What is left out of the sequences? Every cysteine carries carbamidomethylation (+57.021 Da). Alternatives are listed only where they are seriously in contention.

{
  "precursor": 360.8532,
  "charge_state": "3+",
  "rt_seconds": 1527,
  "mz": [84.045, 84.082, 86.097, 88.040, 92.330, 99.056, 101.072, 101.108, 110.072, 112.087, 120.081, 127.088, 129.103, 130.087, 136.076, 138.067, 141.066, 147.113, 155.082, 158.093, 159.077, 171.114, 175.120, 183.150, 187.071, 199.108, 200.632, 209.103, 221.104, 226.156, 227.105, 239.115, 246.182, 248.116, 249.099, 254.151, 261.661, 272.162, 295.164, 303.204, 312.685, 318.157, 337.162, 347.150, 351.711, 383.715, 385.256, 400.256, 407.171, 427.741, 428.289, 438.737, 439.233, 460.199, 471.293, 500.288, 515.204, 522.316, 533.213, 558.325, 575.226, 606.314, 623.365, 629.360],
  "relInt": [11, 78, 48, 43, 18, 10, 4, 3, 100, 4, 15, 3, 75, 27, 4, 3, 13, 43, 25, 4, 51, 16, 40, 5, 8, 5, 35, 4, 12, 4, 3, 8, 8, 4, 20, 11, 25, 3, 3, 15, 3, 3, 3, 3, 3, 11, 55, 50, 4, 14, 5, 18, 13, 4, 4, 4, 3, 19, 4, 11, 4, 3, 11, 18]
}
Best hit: DAQHASAPGVK - 0.99
Mass error: +1.7 ppm | Share of listed intensity explained: 62% | Cleavages seen: 9 of 10 | Taxon: Mus musculus | Measured neutral mass: 1079.538 Da | Order not fixed by the main ion series: D1-A2
Ion assignments: 84.05 = immonium Q-NH3, 84.08 = immonium K-NH3, 88.04 = a1, 101.07 = immonium Q, 101.11 = immonium K, 110.07 = immonium H, 127.09 = internal PG-CO, 129.10 = y1-H2O, 130.09 = y1-NH3, 147.11 = y1, 155.08 = internal PG, 159.08 = a2, 187.07 = b2, 200.63 = y4^2+, 209.10 = internal HA, 246.18 = y2, 254.15 = internal PGV, 303.20 = y3, 337.16 = internal AQH, 383.72 = y8^2+, 400.26 = y4, 438.74 = y9-H2O^2+, 439.23 = y9-NH3^2+, 471.29 = y5, 558.33 = y6, 629.36 = y7

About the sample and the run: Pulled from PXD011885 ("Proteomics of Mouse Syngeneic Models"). Sample organism: Mus musculus. Proteins were proteolysed with trypsin. Note that the data were acquired on Q Exactive with HCD fragmentation.